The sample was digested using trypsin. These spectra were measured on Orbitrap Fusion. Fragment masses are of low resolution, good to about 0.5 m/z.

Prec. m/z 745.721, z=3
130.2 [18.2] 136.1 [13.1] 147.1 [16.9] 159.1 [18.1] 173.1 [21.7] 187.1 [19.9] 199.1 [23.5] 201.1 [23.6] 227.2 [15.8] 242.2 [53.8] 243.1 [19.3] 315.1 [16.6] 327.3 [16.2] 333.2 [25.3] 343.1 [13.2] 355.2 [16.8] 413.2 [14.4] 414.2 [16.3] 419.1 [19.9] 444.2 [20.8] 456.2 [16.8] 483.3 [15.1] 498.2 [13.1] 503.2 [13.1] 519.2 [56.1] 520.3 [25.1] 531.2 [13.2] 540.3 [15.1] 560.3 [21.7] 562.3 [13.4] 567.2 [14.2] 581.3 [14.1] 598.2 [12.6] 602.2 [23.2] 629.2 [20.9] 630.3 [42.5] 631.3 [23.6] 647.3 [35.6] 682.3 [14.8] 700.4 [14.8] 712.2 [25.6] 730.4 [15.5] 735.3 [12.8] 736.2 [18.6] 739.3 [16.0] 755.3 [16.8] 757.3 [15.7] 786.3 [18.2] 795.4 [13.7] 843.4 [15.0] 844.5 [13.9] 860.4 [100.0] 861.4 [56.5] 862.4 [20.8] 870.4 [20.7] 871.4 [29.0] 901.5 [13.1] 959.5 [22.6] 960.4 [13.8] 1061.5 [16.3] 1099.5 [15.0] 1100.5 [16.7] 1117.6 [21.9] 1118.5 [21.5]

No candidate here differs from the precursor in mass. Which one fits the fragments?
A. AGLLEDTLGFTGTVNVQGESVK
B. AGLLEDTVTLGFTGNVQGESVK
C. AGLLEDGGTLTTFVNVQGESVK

Answer: A
For the b and y ions, the match counts are 14 for A, 8 for B and 8 for C.

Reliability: secure
Peak assignments: 147.1 is y1, 242.2 is b3, 315.1 is y3-H2O, 333.2 is y3, 355.2 is b4, 444.2 is y4-H2O, 456.2 is a5, 519.2 is y5, 520.3 is y5 isotope, 560.3 is b11 2+, 647.3 is y6, 682.3 is b7-H2O, 700.4 is b7, 795.4 is b8-H2O or b16 2+, 843.4 is y8-NH3, 860.4 is y8, 861.4 is y8 isotope, 870.4 is b9, 959.5 is y9, 960.4 is y9 isotope, 1117.6 is y11